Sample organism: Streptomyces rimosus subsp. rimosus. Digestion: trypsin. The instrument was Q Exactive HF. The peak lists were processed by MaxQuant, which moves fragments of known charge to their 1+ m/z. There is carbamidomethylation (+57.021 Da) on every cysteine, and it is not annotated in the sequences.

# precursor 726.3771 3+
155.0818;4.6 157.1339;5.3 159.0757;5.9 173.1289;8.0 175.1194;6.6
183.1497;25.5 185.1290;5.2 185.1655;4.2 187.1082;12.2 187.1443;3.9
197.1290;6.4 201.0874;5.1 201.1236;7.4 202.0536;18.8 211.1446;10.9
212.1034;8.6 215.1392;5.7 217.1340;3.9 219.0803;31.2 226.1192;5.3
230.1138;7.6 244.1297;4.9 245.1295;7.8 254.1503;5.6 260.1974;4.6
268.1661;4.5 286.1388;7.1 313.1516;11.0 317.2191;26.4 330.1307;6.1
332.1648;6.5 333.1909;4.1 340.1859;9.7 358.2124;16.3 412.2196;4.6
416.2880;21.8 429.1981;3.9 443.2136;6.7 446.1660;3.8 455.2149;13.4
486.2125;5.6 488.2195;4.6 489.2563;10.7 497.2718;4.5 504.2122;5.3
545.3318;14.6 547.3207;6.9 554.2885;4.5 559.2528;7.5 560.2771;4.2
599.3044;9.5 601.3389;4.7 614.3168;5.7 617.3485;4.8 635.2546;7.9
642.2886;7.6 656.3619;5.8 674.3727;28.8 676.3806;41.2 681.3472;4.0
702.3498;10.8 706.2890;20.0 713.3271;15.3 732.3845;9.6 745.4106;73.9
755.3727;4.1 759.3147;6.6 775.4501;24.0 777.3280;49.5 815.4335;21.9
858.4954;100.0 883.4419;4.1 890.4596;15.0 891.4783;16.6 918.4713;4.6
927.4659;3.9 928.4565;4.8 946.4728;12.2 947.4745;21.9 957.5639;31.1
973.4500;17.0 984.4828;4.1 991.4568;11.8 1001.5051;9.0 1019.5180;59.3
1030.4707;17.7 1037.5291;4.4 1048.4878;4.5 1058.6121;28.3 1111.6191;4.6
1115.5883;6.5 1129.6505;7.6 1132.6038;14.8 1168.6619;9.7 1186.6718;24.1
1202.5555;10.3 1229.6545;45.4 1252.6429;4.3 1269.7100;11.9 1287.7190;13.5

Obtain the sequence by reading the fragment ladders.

A precursor at m/z 726.3771 with charge 3+ means a neutral mass of 2176.109 Da.

From the C-terminus, the y series, with water plus one proton (19.018) as its origin:
y2 260.1974: +241.1796 = possibly K + L/I
y3 317.2191: +57.0217 = G
y4 416.2880: +99.0689 = V
y5 545.3318: +129.0438 = E
y6 674.3727: +129.0409 = E
y7 745.4106: +71.0379 = A
y8 858.4954: +113.0848 = L/I
y9 957.5639: +99.0685 = V
y10 1058.6121: +101.0482 = T
y11 1129.6505: +71.0384 = A
y12 1186.6718: +57.0213 = G
y13 1287.7190: +101.0472 = T
Subtract the last y ion from the whole peptide (MH+): 889.40 = a gap, left open

b series (read from the N-terminus; start 1.007, a proton):
b2 219.0803: +218.0730 = possibly A + M(+15.99), or M + S
b3 332.1648: +113.0845 = L/I
b5 504.2122: +172.0474 = possibly D + G
b6 635.2546: +131.0424 = M
b7 706.2890: +71.0344 = A
b8 777.3280: +71.0390 = A
b10 991.4568: +214.1288 = possibly L/I + T
b11 1048.4878: +57.0310 = G

b 777.3280 plus y 1287.7190 differs from the neutral mass plus two protons by 113.08 = L/I

From these steps alone: <gap 218.0730>L<gap 172.0474>MAALTGATVLAEEVG<gap 241.1796>. I and L are not distinguished.

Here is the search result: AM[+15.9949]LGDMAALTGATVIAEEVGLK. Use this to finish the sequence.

AM[+15.9949] accounts for the 218.0730 gap (calc. 218.073).
GD accounts for the 172.0474 gap (calc. 172.048).
LK accounts for the 241.1796 gap (calc. 241.179).
Whole peptide: calculated 2176.112 Da, measured 2176.109.

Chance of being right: 0.99
Ion assignments: b2-CH4SO at 155.08 | internal AL-CO at 157.13 | internal TG at 159.08 | internal TV-CO at 173.13 | internal AL at 185.13 | internal LT-CO at 187.14 | internal LT-H2O at 197.13 | internal AE at 201.09 | internal TV at 201.12 | internal TGA-H2O at 212.10 | internal LT at 215.14 | b2 at 219.08 | internal TGA at 230.11 | y2 at 260.20 | b3-CH4SO at 268.17 | internal LGD at 286.14 | y3 at 317.22 | internal AEE at 330.13 | b3 at 332.16 | y4 at 416.29 | internal AEEV at 429.20 | internal IAEE at 443.21 | b5 at 504.21 | y5 at 545.33 | b6 at 635.25 | b7-CH4SO at 642.29 | y6-H2O at 656.36 | y6 at 674.37 | b7 at 706.29 | b8-CH4SO at 713.33 | y7 at 745.41 | b8-H2O at 759.31 | b8 at 777.33 | y8 at 858.50 | b10-CH4SO at 927.47 | y9 at 957.56 | b10-H2O at 973.45 | b11-CH4SO at 984.48 | b10 at 991.46 | b11-H2O at 1030.47 | b11 at 1048.49 | y10 at 1058.61 | y11 at 1129.65 | y12-H2O at 1168.66 | y12 at 1186.67 | b13-H2O at 1202.56 | y13-H2O at 1269.71 | y13 at 1287.72